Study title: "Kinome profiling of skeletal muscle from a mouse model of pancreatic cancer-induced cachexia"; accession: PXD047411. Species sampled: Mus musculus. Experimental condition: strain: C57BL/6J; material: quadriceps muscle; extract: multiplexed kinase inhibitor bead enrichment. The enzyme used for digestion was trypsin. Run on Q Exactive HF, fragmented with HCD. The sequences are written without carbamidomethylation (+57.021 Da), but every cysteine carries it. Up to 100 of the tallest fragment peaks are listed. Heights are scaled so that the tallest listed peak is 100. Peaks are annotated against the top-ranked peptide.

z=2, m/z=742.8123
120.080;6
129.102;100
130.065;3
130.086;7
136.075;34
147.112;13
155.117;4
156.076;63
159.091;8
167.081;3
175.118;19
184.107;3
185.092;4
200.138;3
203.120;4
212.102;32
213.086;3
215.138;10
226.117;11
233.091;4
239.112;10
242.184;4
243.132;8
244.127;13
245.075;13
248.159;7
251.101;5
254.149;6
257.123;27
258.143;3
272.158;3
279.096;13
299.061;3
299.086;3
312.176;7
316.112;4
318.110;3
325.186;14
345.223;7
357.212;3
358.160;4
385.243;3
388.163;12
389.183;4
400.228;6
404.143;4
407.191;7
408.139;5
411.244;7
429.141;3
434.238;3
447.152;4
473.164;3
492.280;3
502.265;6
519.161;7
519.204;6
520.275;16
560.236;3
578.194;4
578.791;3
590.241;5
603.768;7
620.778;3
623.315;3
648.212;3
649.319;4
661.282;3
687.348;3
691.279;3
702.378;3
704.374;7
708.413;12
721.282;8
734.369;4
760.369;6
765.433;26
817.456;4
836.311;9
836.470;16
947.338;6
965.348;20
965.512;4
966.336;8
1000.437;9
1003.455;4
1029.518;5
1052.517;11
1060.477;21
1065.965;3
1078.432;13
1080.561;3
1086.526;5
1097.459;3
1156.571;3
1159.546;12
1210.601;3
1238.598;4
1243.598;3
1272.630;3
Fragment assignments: 156.08: y1, 136.08: immonium Y, 257.12: y2, 965.35: y8, 520.28: b4, 279.10: b2, 1078.43: y9, 388.16: y3, 239.11: y2-H2O, 836.31: y7, 721.28: y6, 407.19: b3, 603.77: y10(2+), 947.34: y8-H2O, 502.27: b4-H2O, 519.20: y4, 590.24: y5, 251.10: a2, 447.15: EDMA internal, 389.18: b3-H2O, 358.16: IED internal, 649.32: b5, 1097.46: b9, 318.11: DMA internal, 661.28: y11(2+), 492.28: a4, 357.21: DKI internal
First choice: YDKIEDMAMMTH
Match confidence: 99%
Monoisotopic mass: 1483.6146 Da | Precursor error: -3.0 ppm | Explained intensity: 34% | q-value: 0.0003 | Neutral mass: 1483.610 Da